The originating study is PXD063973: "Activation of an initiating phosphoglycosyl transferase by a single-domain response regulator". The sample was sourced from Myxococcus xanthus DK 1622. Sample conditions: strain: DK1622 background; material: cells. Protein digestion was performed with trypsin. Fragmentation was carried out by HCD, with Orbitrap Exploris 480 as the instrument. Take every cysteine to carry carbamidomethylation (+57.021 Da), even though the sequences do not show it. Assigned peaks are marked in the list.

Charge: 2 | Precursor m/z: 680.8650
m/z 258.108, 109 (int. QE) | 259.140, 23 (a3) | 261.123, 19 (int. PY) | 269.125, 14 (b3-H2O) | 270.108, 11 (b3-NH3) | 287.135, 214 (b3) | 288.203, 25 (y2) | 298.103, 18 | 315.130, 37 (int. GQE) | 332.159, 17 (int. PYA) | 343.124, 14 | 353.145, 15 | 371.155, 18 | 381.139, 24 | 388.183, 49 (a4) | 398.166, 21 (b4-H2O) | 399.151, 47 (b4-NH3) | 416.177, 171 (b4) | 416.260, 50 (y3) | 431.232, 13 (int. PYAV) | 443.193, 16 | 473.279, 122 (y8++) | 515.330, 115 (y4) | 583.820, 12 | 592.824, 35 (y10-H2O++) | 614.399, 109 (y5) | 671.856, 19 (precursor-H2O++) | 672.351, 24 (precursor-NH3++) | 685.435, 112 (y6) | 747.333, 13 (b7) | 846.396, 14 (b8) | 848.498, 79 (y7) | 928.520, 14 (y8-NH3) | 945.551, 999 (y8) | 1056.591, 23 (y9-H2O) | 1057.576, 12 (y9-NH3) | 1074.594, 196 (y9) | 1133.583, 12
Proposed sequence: TGQEPYAVVQLR (99%)
PTMs: none | Chemical formula: C60H97N17O19 | Calculated monoisotopic mass: 1359.7147 Da | Precursor error: +0.6 ppm | Matched intensity: 95% | Protein: Methylenetetrahydrofolate--tRNA-(uracil-5-)-methyltransferase TrmFO (trmFO, Q9S449) | Residues: 258-269 | Organism: Myxococcus xanthus | Measured neutral mass: 1359.715 Da